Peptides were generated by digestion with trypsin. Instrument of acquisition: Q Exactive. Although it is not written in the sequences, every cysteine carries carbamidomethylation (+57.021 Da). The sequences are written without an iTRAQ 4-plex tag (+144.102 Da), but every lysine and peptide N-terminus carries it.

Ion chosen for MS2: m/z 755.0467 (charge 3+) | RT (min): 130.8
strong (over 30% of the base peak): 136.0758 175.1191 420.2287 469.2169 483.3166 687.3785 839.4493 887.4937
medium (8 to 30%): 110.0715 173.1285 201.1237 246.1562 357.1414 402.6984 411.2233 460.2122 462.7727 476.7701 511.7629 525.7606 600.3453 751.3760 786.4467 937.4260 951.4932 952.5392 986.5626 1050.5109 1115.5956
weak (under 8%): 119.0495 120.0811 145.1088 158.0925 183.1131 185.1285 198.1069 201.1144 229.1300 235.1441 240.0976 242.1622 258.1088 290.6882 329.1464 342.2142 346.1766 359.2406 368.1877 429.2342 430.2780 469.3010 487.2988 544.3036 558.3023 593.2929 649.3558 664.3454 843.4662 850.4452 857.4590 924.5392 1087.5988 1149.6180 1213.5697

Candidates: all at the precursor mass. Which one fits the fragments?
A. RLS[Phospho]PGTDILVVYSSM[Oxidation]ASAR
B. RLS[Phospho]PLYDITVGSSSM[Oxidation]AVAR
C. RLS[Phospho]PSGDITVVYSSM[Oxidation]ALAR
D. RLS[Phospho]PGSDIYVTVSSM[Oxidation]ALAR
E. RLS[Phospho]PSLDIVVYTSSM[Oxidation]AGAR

Candidate D, RLS[Phospho]PGSDIYVTVSSM[Oxidation]ALAR.

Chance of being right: 99%
Peaks accounted for:
mz,ion
136.0758,immonium Y
145.1088,cleaved tag
158.0925,y1-NH3
173.1285,internal VT-CO
175.1191,y1
183.1131,internal VT-H2O
185.1285,internal AL
201.1237,internal VT
229.1300,y2-NH3
242.1622,b3-H3PO4++
246.1562,y2
290.6882,b4-H3PO4++
342.2142,y3-NH3
357.1414,internal PGSD
359.2406,y3
368.1877,b5++
402.6984,b6-H2O++
420.2287,b7-H3PO4++
430.2780,y4
460.2122,b7-H2O++
469.2169,b7++
476.7701,b8-H3PO4++
483.3166,b3-H3PO4
525.7606,b8++
558.3023,b9-H3PO4++
600.3453,y6-CH4SO
664.3454,y6
687.3785,y7-CH4SO
751.3760,y7
786.4467,y8-CH4SO
839.4493,b7-H3PO4
850.4452,y8
887.4937,y9-CH4SO
937.4260,b7
951.4932,y9
952.5392,b8-H3PO4
986.5626,y10-CH4SO
1050.5109,b8
1115.5956,b9-H3PO4
1213.5697,b9